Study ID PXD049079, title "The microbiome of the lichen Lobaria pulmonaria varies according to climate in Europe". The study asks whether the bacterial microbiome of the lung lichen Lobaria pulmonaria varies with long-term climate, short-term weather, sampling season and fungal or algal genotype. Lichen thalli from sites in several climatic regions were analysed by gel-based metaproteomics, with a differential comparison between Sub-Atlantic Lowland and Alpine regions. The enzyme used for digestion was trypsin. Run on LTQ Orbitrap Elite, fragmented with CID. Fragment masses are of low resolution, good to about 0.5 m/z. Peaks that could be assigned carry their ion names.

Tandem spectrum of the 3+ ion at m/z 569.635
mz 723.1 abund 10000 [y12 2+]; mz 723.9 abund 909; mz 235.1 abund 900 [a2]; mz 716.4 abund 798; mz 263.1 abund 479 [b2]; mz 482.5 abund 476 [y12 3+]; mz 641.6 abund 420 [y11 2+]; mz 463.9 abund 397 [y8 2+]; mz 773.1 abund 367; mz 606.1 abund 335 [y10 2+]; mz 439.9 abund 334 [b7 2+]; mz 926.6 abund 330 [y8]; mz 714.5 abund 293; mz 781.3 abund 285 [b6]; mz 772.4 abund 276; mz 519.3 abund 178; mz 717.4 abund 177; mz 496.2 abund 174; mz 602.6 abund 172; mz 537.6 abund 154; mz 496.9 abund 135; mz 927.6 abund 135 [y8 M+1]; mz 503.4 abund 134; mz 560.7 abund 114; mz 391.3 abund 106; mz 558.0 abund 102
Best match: YVYAHFPINVNLEK
P(correct): 0.50
Lower-ranked matches: YVYAHFPINVNIEK [0.50]